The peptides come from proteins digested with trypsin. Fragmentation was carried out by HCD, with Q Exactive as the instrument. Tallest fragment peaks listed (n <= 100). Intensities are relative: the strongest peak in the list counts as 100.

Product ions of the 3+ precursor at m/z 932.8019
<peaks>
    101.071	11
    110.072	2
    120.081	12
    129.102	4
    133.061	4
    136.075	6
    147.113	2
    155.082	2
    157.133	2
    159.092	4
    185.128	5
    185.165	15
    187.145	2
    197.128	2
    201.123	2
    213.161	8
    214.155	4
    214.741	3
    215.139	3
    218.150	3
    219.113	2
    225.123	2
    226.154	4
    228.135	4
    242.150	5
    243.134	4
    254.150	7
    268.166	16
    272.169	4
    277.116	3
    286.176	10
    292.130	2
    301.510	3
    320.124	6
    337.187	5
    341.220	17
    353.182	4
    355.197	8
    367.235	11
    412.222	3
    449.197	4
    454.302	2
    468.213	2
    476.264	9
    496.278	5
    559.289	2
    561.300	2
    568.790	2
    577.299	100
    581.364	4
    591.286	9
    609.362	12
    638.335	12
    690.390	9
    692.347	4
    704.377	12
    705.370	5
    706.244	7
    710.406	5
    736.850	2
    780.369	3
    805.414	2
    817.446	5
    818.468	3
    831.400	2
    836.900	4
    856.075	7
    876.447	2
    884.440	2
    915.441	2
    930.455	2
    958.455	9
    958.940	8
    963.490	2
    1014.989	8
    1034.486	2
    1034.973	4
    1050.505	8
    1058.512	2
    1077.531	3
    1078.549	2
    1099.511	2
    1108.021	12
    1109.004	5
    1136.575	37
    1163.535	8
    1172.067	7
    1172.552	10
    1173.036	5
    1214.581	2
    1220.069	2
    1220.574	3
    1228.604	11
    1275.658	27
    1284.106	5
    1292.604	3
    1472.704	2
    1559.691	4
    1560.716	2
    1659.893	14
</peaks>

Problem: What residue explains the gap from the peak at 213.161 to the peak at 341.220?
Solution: Measured gap 128.059 versus residue mass 128.059: a match to glutamine (Q).

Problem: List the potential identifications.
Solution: LVQLQDALNELSEEHNSALMQSQAK
ID confidence: confident, 99%

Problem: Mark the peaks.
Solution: {"101.071": "imm Q", "110.072": "imm H", "129.102": "y_1-H2O", "147.113": "y_1", "185.165": "a_2", "201.123": "y_2-NH3", "213.161": "b_2", "218.150": "y_2", "341.220": "b_3", "454.302": "b_4", "561.300": "y_5", "692.347": "y_6", "736.850": "y_13²⁺", "780.369": "y_14²⁺", "805.414": "y_7", "836.900": "y_15²⁺", "876.447": "y_8", "958.455": "y_17²⁺", "963.490": "y_9", "1014.989": "y_18²⁺", "1050.505": "y_19²⁺", "1077.531": "y_10", "1099.511": "y_20-NH3²⁺", "1108.021": "y_20²⁺", "1163.535": "y_21-NH3²⁺", "1172.067": "y_21²⁺", "1214.581": "y_11", "1220.069": "y_22-NH3²⁺", "1220.574": "y_22-NH3²⁺ isotope", "1228.604": "y_22²⁺", "1284.106": "y_23-NH3²⁺", "1292.604": "y_23²⁺", "1472.704": "y_13", "1559.691": "y_14"}

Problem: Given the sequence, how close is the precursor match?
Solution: The expected m/z is 932.7993, making the error +2.8 ppm.

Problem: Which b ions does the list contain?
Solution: b2, b3 and b4.

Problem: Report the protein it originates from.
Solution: Nuclear mitotic apparatus protein 1 (NUMA1, A0A8V0XFM5, Gallus gallus), residues 548 to 572; number of other genes with the same peptide: 1.

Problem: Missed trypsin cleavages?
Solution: None were missed.